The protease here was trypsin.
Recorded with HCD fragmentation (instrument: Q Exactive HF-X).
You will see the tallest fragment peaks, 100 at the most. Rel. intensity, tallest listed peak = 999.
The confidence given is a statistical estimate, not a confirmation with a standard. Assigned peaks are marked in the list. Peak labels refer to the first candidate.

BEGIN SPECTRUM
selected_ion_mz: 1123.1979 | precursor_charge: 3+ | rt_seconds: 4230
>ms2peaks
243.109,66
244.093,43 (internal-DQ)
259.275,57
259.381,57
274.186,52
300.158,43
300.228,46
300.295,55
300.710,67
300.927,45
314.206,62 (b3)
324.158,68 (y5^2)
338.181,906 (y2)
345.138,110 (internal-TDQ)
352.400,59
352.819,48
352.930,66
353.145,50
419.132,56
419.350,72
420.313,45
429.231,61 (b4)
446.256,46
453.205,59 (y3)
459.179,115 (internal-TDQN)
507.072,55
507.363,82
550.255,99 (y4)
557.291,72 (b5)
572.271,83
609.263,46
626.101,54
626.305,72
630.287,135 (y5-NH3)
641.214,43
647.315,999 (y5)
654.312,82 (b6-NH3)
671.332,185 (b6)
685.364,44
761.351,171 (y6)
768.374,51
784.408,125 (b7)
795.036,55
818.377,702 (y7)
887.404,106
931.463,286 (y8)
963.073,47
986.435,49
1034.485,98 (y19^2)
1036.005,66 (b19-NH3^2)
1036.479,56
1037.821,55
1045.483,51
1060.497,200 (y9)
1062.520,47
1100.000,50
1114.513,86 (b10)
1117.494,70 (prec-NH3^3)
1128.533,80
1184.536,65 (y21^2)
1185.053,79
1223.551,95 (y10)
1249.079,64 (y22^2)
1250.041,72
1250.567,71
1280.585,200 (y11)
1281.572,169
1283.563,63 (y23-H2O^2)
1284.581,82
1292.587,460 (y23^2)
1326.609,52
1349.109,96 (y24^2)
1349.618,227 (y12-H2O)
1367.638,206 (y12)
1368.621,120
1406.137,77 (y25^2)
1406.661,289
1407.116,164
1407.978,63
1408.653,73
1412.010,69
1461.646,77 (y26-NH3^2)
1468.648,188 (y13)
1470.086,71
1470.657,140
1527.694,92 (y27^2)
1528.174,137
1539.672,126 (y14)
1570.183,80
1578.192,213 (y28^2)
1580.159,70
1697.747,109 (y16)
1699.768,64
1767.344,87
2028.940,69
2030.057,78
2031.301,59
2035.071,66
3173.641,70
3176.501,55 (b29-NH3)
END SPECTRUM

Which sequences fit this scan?
LVTDQNISENWRVDSAATSGYEIGNPPDYR - secure, 99%

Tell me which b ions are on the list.
b3, b4, b5, b6, b7 and b10.

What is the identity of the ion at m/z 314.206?
The peak at m/z 314.206 is b3: the first 3 residues (LVT), charge 1+.

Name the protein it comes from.
Low molecular weight phosphotyrosine protein phosphatase (ACP1, P24666), residues 30 to 59.

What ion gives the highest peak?
The peak at m/z 647.315 belongs to y5, i.e. the last 5 residues (PPDYR), charge 1+.